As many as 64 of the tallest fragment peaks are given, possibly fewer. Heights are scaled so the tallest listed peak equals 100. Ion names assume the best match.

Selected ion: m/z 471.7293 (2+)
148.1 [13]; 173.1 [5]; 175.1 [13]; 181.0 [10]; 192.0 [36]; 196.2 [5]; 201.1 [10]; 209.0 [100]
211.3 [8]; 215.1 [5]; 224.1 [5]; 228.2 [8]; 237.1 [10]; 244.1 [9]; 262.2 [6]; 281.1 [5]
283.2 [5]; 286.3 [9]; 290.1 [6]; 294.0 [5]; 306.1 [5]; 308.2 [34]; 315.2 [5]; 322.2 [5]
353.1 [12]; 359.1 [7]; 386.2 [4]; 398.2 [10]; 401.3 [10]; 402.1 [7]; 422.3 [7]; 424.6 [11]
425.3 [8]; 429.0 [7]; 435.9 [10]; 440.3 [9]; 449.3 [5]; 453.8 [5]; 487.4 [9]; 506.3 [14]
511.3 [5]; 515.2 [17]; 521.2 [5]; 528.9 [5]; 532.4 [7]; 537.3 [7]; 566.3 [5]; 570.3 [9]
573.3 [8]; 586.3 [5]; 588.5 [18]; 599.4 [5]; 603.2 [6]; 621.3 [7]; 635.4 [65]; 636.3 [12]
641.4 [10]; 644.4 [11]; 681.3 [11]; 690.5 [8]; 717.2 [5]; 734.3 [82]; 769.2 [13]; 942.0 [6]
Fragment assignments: 175.1 -> y(1) | 306.1 -> y(2) | 506.3 -> y(4) | 635.4 -> y(5) | 734.3 -> y(6) | 209.0 -> b(2) | 308.2 -> b(3) | 566.3 -> b(5) | 717.2 -> y(6)-NH3 | 290.1 -> b(3)-H2O | 181.0 -> a(2) | 636.3 -> y(5) iso1
Candidate sequences:
1. AHVEEAMR (99%)
PTMs: none; Elemental formula: C38H63N13O13S; Calculated monoisotopic mass: 941.4389 Da; Precursor error: +5.5 ppm; Backbone bonds with an ion: 6 of 7; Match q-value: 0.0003; Neutral mass: 941.444 Da

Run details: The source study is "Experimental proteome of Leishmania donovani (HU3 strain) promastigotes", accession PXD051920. The sample was obtained from Leishmania donovani. Mid-log promastigotes lysed in SDS/urea buffer; S-Trap trypsin digestion or short-run SDS-PAGE in-gel digestion with trypsin or chymotrypsin; C18 desalting; nanoLC (180 min gradient, C18) on LTQ-Orbitrap Velos Pro, top-20 DDA with dynamic exclusion. The proteins underwent trypsin digestion. What were the spectra measured on? LTQ Orbitrap Velos. Fragments were measured at unit resolution, so match them within 0.5 m/z.